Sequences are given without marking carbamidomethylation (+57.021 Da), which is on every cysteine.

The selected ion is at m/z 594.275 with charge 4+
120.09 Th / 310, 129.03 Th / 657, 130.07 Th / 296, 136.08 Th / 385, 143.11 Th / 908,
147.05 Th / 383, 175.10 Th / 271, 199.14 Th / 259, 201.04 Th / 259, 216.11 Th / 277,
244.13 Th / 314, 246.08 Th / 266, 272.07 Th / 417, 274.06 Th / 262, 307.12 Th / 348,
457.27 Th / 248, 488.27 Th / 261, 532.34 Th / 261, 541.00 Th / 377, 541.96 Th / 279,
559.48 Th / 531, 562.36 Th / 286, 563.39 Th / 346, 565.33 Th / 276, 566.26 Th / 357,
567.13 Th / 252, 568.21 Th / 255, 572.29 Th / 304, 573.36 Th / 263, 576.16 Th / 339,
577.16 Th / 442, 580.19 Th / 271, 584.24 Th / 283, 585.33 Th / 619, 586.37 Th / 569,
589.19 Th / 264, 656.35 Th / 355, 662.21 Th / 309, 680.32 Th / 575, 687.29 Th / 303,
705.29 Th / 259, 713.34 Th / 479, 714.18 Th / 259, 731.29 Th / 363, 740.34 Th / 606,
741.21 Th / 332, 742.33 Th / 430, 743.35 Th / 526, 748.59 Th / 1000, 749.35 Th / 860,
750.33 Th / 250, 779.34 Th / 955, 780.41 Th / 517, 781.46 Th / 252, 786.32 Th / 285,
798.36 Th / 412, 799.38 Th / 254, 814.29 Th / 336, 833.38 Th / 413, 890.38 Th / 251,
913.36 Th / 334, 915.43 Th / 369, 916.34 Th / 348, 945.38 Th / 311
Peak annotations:
- 147.05: y1 +K
- 307.12: y2 +C
- 743.35: y6
- 656.35: y11 2+
- 713.34: y12 2+ +N
- 748.59: y13 2+ +A
- 798.36: y14 2+ +V
- 566.26: b5
- 680.32: b6 +N
- 779.34: b7 +V
- 532.34: b10 2+ +VAN
- 129.03: y1-H2O
- 136.08: imm(Y)
- 780.41: b7 M+1
First choice: TLHITNVVANDDSNHGSYECK
Chance of being right: 0.99
Could also be: none found
Modifications: only the fixed ones
Elemental formula: C98H152N30O37S
Calculated monoisotopic mass: 2373.0655 Da
Bonds covered: 9 of 20
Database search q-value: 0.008
Organism: Exaiptasia diaphana
Residues the ladder does not order: T1-T5, D11-H15, G16-E19

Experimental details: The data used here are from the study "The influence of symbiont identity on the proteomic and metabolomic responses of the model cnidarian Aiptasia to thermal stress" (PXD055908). Derived from Exaiptasia diaphana. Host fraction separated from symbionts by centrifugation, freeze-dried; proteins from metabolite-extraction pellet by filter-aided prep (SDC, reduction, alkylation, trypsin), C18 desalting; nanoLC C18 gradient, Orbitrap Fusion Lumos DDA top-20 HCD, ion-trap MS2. Recorded for this sample: material: host tissue fraction (symbionts removed). Protease used: trypsin. Spectra from Orbitrap Fusion Lumos, fragmentation method HCD. Expect fragment mass errors of up to 0.5 m/z.